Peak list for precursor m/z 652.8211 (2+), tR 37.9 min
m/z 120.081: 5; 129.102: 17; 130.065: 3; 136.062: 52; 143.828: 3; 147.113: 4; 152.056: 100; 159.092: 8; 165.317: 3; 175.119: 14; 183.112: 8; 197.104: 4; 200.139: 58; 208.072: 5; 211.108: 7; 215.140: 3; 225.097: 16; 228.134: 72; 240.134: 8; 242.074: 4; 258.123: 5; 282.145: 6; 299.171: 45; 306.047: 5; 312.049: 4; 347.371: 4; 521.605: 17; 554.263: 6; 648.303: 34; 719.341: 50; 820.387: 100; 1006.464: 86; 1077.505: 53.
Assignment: NLAWTAGNSNTR (0.99)
Intensity explained: 66%; Bond coverage: 6 of 11; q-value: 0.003
Ion assignments:
175.119: y1
648.303: y6
719.341: y7
820.387: y8
1006.464: y9
1077.505: y10
228.134: b2
299.171: b3
211.108: b2-NH3
282.145: b3-NH3
200.139: a2
258.123: int(AW)
159.092: W immonium

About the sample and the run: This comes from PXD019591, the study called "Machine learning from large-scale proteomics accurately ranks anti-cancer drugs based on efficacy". Biological source: Homo sapiens. The sample: material: cancer cell line. Peptides were produced with trypsin as the protease. Which instrument? Q Exactive Plus.